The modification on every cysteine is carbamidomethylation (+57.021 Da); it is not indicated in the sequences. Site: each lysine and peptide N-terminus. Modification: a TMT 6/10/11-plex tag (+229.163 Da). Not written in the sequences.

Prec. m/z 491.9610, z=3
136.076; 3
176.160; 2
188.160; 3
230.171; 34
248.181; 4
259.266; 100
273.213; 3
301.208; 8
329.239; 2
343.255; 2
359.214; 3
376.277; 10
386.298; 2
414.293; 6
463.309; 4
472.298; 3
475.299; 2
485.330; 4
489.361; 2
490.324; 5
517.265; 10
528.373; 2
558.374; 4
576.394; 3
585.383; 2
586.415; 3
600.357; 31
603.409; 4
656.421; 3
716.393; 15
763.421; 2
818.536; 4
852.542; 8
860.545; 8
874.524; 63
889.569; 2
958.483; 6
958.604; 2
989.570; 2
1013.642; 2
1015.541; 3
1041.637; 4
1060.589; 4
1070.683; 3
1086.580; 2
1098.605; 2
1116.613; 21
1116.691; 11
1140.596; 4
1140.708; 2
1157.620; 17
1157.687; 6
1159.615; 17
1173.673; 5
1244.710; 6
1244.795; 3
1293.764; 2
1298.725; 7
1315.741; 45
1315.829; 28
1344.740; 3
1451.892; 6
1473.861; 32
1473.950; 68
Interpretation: no peptide assigned
Neutral mass: 1472.861 Da

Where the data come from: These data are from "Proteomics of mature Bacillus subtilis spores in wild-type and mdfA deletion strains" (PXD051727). Species sampled: Bacillus subtilis PY79. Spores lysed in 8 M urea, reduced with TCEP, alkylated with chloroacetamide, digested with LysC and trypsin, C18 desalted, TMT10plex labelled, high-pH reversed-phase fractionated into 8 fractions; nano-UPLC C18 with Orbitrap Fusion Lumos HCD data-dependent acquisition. Sample conditions: strain: PY79; material: mature spores; extract: high pH reversed-phase peptide fraction; fraction: 6. Enzyme used for proteolysis: trypsin.